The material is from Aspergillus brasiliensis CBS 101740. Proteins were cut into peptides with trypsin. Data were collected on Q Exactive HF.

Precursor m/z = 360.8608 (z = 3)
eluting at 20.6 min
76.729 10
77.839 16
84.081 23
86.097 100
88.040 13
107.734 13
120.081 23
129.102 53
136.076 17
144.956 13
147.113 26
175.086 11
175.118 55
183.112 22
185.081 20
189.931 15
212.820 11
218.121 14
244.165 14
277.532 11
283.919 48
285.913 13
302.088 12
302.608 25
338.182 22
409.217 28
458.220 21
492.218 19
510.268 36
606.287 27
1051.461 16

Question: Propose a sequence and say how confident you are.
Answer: DDKVITAYR, probability 99%

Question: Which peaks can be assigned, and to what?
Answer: y1+ = 175.12 | y2+ = 338.18 | y3+ = 409.22 | y4+ = 510.27 | b4+ = 458.22 | a1+ = 88.04 | immonium K-NH3 = 84.08 | immonium L/I = 86.10 | immonium Y = 136.08

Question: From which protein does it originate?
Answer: Pyruvate dehydrogenase E1 component subunit alpha (ASPBRDRAFT_54744, A0A1L9UMV6), residues 124 to 132; number of other genes with the same peptide: 1.

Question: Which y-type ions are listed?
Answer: y1, y2, y3 and y4.